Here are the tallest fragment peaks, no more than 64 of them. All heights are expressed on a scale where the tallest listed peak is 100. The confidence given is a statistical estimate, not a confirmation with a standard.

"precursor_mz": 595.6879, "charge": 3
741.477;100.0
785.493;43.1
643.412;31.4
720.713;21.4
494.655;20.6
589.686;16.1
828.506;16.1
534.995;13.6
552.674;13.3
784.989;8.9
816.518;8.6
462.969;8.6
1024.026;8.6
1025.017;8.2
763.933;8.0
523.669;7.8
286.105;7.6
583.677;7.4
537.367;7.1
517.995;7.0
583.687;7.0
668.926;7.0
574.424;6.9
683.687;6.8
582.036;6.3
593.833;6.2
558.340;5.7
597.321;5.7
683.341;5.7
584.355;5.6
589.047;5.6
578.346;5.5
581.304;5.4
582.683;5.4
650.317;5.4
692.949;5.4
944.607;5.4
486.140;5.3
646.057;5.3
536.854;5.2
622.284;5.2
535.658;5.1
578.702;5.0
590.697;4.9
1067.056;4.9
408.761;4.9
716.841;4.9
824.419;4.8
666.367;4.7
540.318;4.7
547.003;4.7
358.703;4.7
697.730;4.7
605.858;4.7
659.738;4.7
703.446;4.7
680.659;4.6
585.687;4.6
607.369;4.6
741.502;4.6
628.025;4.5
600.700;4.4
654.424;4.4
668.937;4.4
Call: (+42.01)-SSSPVNVKKLKVSELK
Confidence: 99%
Elemental formula: C79H141N21O25; Calculated monoisotopic mass: 1784.0407 Da; Precursor error: +0.6 ppm; Explained intensity: 40%; Bond coverage: 10 of 15; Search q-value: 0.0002; Protein match: Heterogeneous nuclear ribonucleoprotein U (Hnrnpu, Q8VEK3); Protein positions: 2-17; Species: Mus musculus; Residues whose order the peaks leave open: N6-V7, V12-K16
What each peak is: 286.105: b_3-H2O | 408.761: y_7++ | 536.854: y_9++ | 552.674: y_15+++ | 589.686: p-H2O+++ | 605.858: b_11++ | 643.412: y_11++ | 692.949: y_12++ | 703.446: y_6 | 741.477: y_13++ | 784.989: y_14++ | 816.518: y_7 | 824.419: b_8-NH3 | 828.506: y_15++ | 944.607: y_8

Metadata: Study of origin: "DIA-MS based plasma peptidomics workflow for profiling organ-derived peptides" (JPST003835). The material is from Mus musculus. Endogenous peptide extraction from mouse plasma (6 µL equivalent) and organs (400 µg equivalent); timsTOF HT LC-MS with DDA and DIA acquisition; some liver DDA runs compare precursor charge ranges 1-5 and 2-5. Experimental condition: material: liver; extract: endogenous peptide extract. Keep in mind that nobody digested this sample with a protease before measuring it. Instrument: timsTOF HT.